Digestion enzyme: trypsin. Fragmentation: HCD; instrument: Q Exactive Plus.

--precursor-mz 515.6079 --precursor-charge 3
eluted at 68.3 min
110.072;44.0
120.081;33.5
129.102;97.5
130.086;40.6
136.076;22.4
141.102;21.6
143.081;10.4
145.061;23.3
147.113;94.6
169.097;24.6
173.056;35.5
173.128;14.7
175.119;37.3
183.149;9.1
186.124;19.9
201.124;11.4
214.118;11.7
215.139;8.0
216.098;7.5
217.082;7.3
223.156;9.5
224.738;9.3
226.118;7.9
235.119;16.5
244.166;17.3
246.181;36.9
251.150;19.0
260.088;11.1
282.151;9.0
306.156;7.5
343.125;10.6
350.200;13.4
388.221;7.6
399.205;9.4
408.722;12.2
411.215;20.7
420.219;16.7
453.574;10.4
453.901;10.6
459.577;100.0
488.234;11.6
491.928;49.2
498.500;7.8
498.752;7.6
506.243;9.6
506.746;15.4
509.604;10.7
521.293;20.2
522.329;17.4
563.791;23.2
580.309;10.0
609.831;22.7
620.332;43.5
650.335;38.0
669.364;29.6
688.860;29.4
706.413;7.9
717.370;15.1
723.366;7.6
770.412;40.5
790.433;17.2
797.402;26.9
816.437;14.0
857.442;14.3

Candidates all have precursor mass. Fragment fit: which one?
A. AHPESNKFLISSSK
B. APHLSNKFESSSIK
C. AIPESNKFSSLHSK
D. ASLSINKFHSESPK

APHLSNKFESSSIK, labeled B. Matched b and y ions stand at 4 for A, 10 for B, 1 for C and 2 for D.

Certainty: 0.99
Labelled peaks:
m/z 110.072: H immonium
m/z 120.081: F immonium
m/z 129.102: y1-H2O
m/z 130.086: y1-NH3
m/z 141.102: a2
m/z 147.113: y1
m/z 169.097: b2
m/z 306.156: b3
m/z 399.205: y7 2+
m/z 459.577: y12 3+
m/z 491.928: y13 3+
m/z 509.604: precursor-H2O 3+
m/z 521.293: y5
m/z 563.791: y10 2+
m/z 620.332: y11 2+
m/z 650.335: y6
m/z 688.860: y12 2+
m/z 797.402: y7
Probably co-isolated: DGSTM[Oxidation]YLVK [z=2] - b2 173.056, y2 246.181, b3 260.088, y4 522.329, y5 669.364, y6 770.412, y7 857.442